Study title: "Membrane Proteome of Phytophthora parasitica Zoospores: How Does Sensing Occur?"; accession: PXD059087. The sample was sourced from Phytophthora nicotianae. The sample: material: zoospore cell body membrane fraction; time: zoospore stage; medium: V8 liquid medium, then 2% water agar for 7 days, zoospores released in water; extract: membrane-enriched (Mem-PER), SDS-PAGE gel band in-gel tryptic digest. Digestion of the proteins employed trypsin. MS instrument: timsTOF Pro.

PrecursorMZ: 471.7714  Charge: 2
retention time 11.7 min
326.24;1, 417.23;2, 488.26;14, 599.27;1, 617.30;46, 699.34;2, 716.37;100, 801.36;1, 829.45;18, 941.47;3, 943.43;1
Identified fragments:
- 326.24: b3
- 417.23: y3
- 488.26: y4
- 617.30: y5
- 699.34: y6-NH3
- 716.37: y6
- 829.45: y7
Putative peptide: LLVEAQNR
Match probability: 99%
Not ruled out: nothing close
Modifications: none
Molecular formula: C40H71N13O13
Theoretical neutral mass: 941.5294 Da
Share of listed intensity explained: 96%
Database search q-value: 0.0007
Measured neutral mass: 941.528 Da
Order taken from the database: Q6-R8